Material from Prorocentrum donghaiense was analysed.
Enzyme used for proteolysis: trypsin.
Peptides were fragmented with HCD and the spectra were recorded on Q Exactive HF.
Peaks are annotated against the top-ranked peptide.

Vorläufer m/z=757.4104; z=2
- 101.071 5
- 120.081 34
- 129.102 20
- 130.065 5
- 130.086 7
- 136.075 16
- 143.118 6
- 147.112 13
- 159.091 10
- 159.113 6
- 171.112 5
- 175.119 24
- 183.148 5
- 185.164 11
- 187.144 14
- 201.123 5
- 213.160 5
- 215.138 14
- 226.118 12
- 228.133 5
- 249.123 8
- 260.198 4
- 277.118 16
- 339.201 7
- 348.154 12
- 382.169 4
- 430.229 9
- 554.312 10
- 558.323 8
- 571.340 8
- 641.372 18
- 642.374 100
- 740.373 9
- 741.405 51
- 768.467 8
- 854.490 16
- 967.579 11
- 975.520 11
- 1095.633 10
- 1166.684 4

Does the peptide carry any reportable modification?
No.

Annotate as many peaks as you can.
120.081: imm. F; 175.119: y1; 249.123: a2; 277.118: b2; 339.201: int(PAAV); 348.154: b3; 741.405: y7; 854.490: y8; 967.579: y9; 1095.633: y11

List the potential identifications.
FEAAGALLPMPAAVR [confident]

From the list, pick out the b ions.
b2 and b3.

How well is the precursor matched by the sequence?
The mass error is -4.0 ppm, as the calculated m/z is 757.4134.